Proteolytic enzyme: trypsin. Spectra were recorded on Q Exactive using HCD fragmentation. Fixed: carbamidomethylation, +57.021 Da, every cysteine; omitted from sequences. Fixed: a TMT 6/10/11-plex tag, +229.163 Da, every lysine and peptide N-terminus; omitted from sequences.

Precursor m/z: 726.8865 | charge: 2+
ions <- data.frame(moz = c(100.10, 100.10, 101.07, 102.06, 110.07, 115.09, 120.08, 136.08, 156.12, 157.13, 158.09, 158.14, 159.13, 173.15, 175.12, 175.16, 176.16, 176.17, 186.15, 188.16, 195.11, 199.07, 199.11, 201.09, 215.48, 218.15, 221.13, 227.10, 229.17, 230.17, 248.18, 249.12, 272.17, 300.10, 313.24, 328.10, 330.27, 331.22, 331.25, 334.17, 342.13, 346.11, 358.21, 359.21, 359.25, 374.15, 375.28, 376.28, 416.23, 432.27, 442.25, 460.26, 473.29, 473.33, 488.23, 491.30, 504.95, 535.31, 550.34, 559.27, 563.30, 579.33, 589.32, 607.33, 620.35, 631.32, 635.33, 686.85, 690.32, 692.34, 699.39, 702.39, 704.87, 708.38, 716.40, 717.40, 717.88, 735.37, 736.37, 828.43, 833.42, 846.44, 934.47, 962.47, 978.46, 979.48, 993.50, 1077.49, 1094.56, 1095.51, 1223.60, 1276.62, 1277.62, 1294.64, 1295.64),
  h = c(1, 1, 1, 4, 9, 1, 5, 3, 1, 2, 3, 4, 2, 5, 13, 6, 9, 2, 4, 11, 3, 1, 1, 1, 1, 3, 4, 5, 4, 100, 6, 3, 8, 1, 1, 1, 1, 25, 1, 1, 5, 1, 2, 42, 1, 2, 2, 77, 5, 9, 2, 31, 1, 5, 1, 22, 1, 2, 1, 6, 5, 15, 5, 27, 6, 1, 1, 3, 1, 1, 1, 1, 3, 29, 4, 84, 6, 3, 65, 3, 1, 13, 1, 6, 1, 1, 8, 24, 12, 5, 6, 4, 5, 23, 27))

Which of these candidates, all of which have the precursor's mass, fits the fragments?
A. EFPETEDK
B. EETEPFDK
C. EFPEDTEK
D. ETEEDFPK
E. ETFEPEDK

Option: E; peptide: ETFEPEDK. Totals of matched b and y ions: 8 for A, 6 for B, 4 for C, 7 for D and 14 for E.

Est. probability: 99%
Fragment assignments: 376.28 -> y1, 491.30 -> y2, 620.35 -> y3, 717.40 -> y4, 846.44 -> y5, 993.50 -> y6, 1094.56 -> y7, 359.21 -> b1, 460.26 -> b2, 607.33 -> b3, 736.37 -> b4, 833.42 -> b5, 962.47 -> b6, 1077.49 -> b7, 359.25 -> y1-NH3, 473.29 -> y2-H2O, 699.39 -> y4-H2O, 828.43 -> y5-H2O, 442.25 -> b2-H2O, 589.32 -> b3-H2O, 331.22 -> a1, 432.27 -> a2, 579.33 -> a3, 708.38 -> a4, 934.47 -> a6, 717.88 -> precursor-H2O^2, 199.11 -> int(EP-CO), 221.13 -> int(TF-CO), 227.10 -> int(EP), 249.12 -> int(TF), 342.13 -> int(PED), 102.06 -> Imm-E, 120.08 -> Imm-F, 230.17 -> tag ion